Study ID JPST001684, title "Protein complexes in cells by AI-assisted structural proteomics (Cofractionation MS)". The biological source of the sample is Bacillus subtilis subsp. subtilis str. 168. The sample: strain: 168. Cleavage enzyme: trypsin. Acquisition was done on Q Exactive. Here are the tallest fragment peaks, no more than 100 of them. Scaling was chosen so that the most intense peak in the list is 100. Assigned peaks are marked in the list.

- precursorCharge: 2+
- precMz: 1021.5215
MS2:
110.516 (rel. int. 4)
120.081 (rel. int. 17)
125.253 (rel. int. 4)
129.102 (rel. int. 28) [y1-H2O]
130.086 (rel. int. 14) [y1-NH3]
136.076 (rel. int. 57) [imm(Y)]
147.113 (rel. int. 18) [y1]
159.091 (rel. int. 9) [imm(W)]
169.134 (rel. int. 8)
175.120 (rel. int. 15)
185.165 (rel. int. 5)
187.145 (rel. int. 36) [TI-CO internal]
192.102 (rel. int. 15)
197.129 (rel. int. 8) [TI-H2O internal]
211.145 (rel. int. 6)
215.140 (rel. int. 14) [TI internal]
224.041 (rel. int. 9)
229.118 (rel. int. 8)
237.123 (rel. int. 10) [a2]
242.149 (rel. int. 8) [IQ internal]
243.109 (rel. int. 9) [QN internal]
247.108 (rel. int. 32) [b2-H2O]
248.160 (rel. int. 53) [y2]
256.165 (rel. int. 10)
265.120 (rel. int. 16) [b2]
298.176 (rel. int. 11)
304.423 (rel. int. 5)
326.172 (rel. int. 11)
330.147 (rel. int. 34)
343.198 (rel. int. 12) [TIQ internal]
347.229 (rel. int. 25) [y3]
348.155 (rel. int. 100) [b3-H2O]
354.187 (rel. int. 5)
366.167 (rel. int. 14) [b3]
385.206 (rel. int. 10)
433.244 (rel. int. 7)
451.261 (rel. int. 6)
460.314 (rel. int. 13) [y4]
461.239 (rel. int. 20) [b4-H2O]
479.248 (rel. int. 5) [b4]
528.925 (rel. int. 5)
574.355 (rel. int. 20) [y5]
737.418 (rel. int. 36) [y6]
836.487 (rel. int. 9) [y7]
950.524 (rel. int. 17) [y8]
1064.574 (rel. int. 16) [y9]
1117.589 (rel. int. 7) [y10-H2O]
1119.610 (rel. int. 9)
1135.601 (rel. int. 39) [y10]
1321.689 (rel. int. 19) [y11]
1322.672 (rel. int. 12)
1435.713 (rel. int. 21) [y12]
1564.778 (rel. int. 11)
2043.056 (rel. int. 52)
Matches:
- YTTIQNWANNVYNLVTK - secure, 99%
PTMs: none
Chemical formula: C93H140N24O28
Calculated monoisotopic mass: 2041.0269 Da
Mass error: +0.8 ppm
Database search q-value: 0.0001
Source protein: Iron-sulfur cluster assembly protein SufB (sufB, O32162)
Observed mass: 2041.028 Da